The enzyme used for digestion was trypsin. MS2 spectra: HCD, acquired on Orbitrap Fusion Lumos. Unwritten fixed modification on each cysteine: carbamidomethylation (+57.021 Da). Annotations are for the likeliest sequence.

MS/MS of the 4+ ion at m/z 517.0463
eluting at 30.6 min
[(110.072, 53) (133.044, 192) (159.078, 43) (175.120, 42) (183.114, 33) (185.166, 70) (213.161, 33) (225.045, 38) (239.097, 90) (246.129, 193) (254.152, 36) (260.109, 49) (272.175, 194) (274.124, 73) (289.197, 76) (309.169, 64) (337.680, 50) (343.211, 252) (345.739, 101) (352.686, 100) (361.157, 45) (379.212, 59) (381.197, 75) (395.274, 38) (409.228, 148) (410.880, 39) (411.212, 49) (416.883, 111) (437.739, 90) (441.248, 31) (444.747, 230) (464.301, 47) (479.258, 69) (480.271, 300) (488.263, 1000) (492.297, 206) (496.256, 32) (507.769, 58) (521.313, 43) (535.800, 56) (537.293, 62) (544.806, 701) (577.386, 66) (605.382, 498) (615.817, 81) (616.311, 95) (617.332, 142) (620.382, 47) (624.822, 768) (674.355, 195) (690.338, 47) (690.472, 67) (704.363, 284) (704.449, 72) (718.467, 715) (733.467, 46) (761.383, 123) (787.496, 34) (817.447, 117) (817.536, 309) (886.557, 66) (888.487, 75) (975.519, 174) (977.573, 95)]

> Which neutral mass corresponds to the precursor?
Neutral mass: 2064.156 Da; formula: (m/z − 1.00728) × 4.

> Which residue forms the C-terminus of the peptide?
Residue: arginine (R).

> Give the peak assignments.
y1 = 175.120, y2 = 272.175, y3 = 343.211, y4 = 480.271, y5 = 617.332, y5^2+ = 309.169, y6 = 704.363, y6^2+ = 352.686, y7 = 817.447, y7^2+ = 409.228, y8 = 888.487, y8^2+ = 444.747, y9 = 975.519, y9^2+ = 488.263, y10^2+ = 544.806, y11^2+ = 624.822, y11^3+ = 416.883, y12^2+ = 674.355, b4 = 379.212, b5 = 492.297, b6 = 605.382, b7 = 718.467, b8 = 817.536, b9 = 977.573, y9-H2O^2+ = 479.258, y10-H2O^2+ = 535.800, y11-H2O^2+ = 615.817, y11-NH3^2+ = 616.311, a5 = 464.301, a6 = 577.386, a7 = 690.472, internal SA = 159.078, internal LV-CO = 185.166, internal LV = 213.161, internal CL-CO = 246.129, internal VC = 260.109, internal CL = 274.124, internal CLS = 361.157, immonium H = 110.072, immonium C(cam) = 133.044

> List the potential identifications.
GALHLILVCLSALSHHAPR, very high, 99%